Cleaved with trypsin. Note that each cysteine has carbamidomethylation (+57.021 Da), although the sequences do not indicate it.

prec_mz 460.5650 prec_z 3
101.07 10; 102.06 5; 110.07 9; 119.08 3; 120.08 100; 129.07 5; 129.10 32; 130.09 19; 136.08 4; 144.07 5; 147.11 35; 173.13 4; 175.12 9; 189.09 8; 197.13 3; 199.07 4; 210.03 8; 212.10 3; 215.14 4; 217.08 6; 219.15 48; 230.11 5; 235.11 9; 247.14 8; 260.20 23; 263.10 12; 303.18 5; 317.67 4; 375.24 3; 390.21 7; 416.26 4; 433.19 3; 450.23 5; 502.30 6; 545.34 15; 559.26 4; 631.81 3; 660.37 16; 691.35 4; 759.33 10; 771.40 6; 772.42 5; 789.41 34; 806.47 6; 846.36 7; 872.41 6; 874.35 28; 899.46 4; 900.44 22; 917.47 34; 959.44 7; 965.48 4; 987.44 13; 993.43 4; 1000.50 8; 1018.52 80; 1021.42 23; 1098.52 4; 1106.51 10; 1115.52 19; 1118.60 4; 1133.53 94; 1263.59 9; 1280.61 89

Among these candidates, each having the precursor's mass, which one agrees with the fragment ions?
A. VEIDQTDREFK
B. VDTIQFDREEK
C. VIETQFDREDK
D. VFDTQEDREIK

D (VFDTQEDREIK).

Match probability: 0.99
Marked peaks:
Q immonium: 101.07
E immonium: 102.06
F immonium: 120.08
y1-H2O: 129.10
y1-NH3: 130.09
y1: 147.11
internal DT-CO: 189.09
internal DT-H2O: 199.07
internal TQ-H2O: 212.10
internal DT: 217.08
a2: 219.15
internal TQ: 230.11
internal FD-CO: 235.11
b2: 247.14
y2: 260.20
internal FD: 263.10
y7-H2O^2+: 450.23
y4: 545.34
y10-H2O^2+: 631.81
y5: 660.37
y6-H2O: 771.40
y6: 789.41
y7-H2O: 899.46
y7-NH3: 900.44
y7: 917.47
y8-H2O: 1000.50
y8: 1018.52
y10-NH3: 1263.59
y10: 1280.61